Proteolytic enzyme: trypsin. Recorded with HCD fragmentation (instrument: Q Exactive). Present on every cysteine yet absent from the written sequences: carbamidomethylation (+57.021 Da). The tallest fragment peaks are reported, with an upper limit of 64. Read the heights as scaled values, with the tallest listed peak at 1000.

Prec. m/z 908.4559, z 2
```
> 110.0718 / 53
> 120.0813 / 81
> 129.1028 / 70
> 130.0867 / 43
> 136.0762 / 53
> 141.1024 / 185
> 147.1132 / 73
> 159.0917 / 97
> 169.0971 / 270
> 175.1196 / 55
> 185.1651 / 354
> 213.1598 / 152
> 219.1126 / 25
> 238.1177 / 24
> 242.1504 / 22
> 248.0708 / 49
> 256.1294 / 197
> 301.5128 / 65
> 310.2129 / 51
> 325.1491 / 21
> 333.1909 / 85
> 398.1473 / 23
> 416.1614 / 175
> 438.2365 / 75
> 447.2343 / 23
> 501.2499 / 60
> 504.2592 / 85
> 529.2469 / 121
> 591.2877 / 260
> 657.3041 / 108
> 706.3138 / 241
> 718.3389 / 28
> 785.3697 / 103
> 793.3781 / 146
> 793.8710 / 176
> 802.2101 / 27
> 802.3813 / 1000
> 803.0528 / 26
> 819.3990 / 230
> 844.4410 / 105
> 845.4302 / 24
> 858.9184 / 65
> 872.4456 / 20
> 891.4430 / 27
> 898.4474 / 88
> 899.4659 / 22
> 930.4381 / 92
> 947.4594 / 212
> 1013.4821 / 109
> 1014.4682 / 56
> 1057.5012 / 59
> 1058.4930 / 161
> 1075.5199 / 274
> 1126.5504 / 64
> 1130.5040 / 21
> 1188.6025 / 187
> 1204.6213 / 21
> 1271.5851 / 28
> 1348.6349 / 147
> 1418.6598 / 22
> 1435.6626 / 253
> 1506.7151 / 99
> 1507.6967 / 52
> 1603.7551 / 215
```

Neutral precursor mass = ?
1814.897 Da, from (m/z − 1.00728) × 2.

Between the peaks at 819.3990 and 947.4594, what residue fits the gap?
Gap: 128.0604 | Match: glutamine (Q) | Residue mass: 128.0586

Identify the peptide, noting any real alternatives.
VLPASCIQQLDSGNWK
Certainty: 0.99

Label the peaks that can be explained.
147.1132: y1 | 333.1909: y2 | 447.2343: y3 | 504.2592: y4 | 591.2877: y5 | 706.3138: y6 | 819.3990: y7 | 947.4594: y8 | 1075.5199: y9 | 1188.6025: y10 | 1348.6349: y11 | 1435.6626: y12 | 718.3389: y12 2+ | 1506.7151: y13 | 1603.7551: y14 | 802.3813: y14 2+ | 858.9184: y15 2+ | 213.1598: b2 | 310.2129: b3 | 129.1028: y1-H2O | 130.0867: y1-NH3 | 930.4381: y8-NH3 | 1057.5012: y9-H2O | 1058.4930: y9-NH3 | 793.3781: y14-H2O 2+ | 793.8710: y14-NH3 2+ | 185.1651: a2 | 141.1024: internal PA-CO | 169.0971: internal PA | 238.1177: internal PAS-H2O | 242.1504: internal IQ | 248.0708: internal SC | 256.1294: internal PAS | 416.1614: internal PASC | 529.2469: internal PASCI | 657.3041: internal PASCIQ | 159.0917: imm W

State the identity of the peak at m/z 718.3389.
m/z 718.3389 is due to y12 2+, that is, the last 12 residues (SCIQQLDSGNWK), charge 2+.

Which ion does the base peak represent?
The m/z 802.3813 peak is y14 2+, meaning the last 14 residues (PASCIQQLDSGNWK), charge 2+.

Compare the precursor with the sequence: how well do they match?
Theoretical m/z = 908.4565, thus error = -0.7 ppm.